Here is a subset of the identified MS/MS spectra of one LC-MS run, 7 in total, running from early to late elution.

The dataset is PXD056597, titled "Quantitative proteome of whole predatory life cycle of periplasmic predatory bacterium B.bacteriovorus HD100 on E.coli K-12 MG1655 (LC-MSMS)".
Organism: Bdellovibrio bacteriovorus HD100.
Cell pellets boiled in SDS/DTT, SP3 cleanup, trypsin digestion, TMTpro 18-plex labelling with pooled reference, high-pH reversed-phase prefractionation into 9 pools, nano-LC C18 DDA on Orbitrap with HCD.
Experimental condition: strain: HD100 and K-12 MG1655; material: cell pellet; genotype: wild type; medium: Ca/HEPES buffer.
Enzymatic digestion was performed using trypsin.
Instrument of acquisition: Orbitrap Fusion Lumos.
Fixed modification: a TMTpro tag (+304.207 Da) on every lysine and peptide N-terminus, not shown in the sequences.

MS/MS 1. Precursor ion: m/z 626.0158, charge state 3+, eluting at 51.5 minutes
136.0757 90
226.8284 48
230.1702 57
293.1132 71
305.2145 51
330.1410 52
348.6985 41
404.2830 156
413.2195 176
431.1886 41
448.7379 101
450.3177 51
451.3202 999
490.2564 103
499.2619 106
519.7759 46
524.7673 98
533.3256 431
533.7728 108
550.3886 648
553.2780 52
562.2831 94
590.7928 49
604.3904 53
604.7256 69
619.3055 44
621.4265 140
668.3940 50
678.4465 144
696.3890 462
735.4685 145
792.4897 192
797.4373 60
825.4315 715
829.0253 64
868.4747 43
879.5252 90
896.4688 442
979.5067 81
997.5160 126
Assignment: VEYEATSGGGAVK
Confidence: 99%
Precursor error: +1.1 ppm
Organism: Bdellovibrio bacteriovorus
Measured neutral mass: 1875.026 Da
Peaks accounted for: 136.0757 (Y immonium); 293.1132 (int(EY)); 305.2145 (tag ion); 404.2830 (b1); 451.3202 (y1); 533.3256 (b2); 550.3886 (y2); 621.4265 (y3); 668.3940 (a3); 678.4465 (y4); 696.3890 (b3); 735.4685 (y5); 792.4897 (y6); 797.4373 (a4); 825.4315 (b4); 868.4747 (a5); 879.5252 (y7); 896.4688 (b5); 979.5067 (b6-H2O); 997.5160 (b6)

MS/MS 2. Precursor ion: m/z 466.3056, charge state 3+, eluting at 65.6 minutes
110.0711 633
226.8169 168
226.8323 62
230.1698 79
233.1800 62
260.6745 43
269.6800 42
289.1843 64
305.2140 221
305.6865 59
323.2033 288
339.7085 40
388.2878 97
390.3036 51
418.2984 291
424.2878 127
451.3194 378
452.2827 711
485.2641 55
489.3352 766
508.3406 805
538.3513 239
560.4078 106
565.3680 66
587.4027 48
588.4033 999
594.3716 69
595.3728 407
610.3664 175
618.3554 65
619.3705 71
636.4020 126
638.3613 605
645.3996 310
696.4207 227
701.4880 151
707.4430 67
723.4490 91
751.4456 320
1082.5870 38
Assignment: IAVITGSK
Confidence: 99%
Precursor error: +0.2 ppm
Organism: Bdellovibrio bacteriovorus
Measured neutral mass: 1395.895 Da
Peaks accounted for: 260.6745 (y2-H2O^2); 269.6800 (y2^2); 289.1843 (y3-H2O^2); 305.2140 (tag ion); 339.7085 (y4-H2O^2); 390.3036 (a1); 418.2984 (b1); 451.3194 (y1); 489.3352 (b2); 538.3513 (y2); 560.4078 (a3); 588.4033 (b3); 595.3728 (y3); 696.4207 (y4); 701.4880 (b4)

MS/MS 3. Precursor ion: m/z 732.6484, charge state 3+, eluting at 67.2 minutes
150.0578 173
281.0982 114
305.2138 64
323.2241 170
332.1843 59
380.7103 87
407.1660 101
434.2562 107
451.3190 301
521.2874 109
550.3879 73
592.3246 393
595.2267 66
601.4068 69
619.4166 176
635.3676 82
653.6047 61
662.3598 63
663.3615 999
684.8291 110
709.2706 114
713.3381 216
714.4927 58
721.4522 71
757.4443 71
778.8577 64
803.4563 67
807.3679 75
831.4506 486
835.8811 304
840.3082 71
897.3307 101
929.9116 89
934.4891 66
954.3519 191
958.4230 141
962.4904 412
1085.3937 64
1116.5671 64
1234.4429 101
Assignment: ESAAPAMPGHDGMGGMGGMM
Confidence: 99%
Precursor error: -1.3 ppm
Organism: Bdellovibrio bacteriovorus
Measured neutral mass: 2194.923 Da
Peaks accounted for: 150.0578 (y1); 281.0982 (y2); 305.2138 (tag ion); 407.1660 (int(PGHD)); 434.2562 (b1); 521.2874 (b2); 592.3246 (b3); 595.2267 (int(PGHDGM)); 635.3676 (a4); 663.3615 (b4); 684.8291 (b11^2); 713.3381 (b12^2); 778.8577 (b13^2); 803.4563 (a6); 807.3679 (b14^2); 831.4506 (b6); 835.8811 (b15^2); 929.9116 (b17^2); 958.4230 (b18^2); 962.4904 (b7); 1116.5671 (b9); 1234.4429 (y13)

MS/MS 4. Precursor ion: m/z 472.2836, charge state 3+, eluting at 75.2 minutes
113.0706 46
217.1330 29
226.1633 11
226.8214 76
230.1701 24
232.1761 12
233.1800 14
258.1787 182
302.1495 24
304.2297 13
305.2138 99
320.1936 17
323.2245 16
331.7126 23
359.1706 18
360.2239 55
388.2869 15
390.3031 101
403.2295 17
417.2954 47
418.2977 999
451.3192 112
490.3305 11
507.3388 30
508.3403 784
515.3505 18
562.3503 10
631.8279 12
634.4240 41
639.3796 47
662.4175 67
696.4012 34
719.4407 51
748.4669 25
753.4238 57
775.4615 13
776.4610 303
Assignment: LPFGGMGK
Confidence: 99%
Precursor error: -0.7 ppm
Organism: Bdellovibrio bacteriovorus
Measured neutral mass: 1413.829 Da
Peaks accounted for: 226.1633 (y1^2); 302.1495 (int(PFG)); 305.2138 (tag ion); 320.1936 (y3^2); 359.1706 (int(PFGG)); 390.3031 (a1); 418.2977 (b1); 451.3192 (y1); 490.3305 (y2-H2O); 508.3403 (y2); 515.3505 (b2); 634.4240 (a3); 639.3796 (y3); 662.4175 (b3); 696.4012 (y4); 719.4407 (b4); 748.4669 (a5); 753.4238 (y5); 776.4610 (b5)

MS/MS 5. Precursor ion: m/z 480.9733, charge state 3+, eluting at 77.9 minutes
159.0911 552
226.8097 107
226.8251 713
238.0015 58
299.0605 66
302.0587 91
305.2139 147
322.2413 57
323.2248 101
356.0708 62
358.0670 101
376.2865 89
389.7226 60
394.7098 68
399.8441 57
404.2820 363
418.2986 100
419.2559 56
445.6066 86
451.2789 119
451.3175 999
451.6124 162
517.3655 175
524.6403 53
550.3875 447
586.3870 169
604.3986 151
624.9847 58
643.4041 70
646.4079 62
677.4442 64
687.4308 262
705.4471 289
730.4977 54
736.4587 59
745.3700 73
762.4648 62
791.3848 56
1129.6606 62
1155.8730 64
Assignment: VLSTWVK
Confidence: 99%
Precursor error: -1.2 ppm
Organism: Bdellovibrio bacteriovorus
Measured neutral mass: 1439.898 Da
Peaks accounted for: 159.0911 (W immonium); 305.2139 (tag ion); 376.2865 (a1); 404.2820 (b1); 419.2559 (y4^2); 451.3175 (y1); 517.3655 (b2); 550.3875 (y2); 586.3870 (b3-H2O); 604.3986 (b3); 687.4308 (b4-H2O); 705.4471 (b4); 736.4587 (y3)

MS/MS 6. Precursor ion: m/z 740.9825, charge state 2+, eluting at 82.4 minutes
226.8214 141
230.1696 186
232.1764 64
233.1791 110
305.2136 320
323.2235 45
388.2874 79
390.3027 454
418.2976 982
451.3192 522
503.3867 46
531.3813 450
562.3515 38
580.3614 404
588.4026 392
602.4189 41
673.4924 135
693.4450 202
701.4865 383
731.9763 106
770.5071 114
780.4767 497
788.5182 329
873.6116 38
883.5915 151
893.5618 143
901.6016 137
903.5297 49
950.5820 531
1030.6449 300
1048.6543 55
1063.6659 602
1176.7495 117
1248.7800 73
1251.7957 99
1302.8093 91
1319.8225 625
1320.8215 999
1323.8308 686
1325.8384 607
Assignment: ILGLSIEK
Confidence: 99%
Precursor error: -1.2 ppm
Organism: Bdellovibrio bacteriovorus
Measured neutral mass: 1479.950 Da
Peaks accounted for: 305.2136 (tag ion); 390.3027 (a1); 418.2976 (b1); 451.3192 (y1); 503.3867 (a2); 531.3813 (b2); 562.3515 (y2-H2O); 580.3614 (y2); 588.4026 (b3); 673.4924 (a4); 693.4450 (y3); 701.4865 (b4); 731.9763 (precursor-H2O^2); 770.5071 (b5-H2O); 780.4767 (y4); 788.5182 (b5); 873.6116 (a6); 883.5915 (b6-H2O); 893.5618 (y5); 901.6016 (b6); 950.5820 (y6); 1030.6449 (b7); 1063.6659 (y7)

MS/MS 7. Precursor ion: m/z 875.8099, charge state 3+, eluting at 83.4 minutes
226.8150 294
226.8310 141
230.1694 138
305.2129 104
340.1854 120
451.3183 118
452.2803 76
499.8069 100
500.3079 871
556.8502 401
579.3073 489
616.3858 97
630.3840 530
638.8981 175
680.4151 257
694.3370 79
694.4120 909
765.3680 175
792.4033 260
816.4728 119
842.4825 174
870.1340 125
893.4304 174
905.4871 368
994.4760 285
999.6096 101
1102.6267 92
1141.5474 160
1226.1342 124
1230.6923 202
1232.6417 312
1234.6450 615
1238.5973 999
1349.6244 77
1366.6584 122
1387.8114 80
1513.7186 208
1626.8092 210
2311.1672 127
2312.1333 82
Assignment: FKDIFQPFTQADTTTTR
Confidence: 99%
Precursor error: -0.6 ppm
Organism: Bdellovibrio bacteriovorus
Measured neutral mass: 2624.408 Da
Peaks accounted for: 305.2129 (tag ion); 452.2803 (b1); 500.3079 (b3^2); 556.8502 (b4^2); 579.3073 (y5); 630.3840 (b5^2); 694.3370 (y6); 694.4120 (b6^2); 765.3680 (y7); 816.4728 (b8^2); 870.1340 (precursor-NH3^3); 893.4304 (y8); 994.4760 (y9); 999.6096 (b3); 1141.5474 (y10); 1238.5973 (y11); 1349.6244 (y12-NH3); 1366.6584 (y12); 1387.8114 (b6); 1513.7186 (y13); 1626.8092 (y14)